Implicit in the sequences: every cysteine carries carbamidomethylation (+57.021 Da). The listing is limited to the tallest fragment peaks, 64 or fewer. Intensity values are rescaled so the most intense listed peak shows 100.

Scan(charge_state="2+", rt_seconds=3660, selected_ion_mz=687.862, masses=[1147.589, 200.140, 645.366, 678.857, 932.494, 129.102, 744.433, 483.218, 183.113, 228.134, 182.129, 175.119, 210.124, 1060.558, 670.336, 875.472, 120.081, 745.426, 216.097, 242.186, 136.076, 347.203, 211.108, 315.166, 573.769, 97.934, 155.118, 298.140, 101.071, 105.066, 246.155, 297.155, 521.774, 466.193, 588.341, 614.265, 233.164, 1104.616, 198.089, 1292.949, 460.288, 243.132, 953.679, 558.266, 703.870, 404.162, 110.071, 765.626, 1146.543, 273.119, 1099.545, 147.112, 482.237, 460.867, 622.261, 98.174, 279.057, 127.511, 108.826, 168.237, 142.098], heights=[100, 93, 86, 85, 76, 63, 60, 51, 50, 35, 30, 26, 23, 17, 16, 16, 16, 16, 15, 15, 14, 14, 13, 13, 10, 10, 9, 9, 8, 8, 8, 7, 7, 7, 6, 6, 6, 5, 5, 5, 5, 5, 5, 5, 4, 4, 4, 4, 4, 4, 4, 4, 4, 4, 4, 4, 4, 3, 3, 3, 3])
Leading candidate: unknown

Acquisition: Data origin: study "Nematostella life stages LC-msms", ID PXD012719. Material from Nematostella vectensis was analysed. The proteins were cleaved with trypsin. Instrument: Q Exactive (fragmentation by HCD).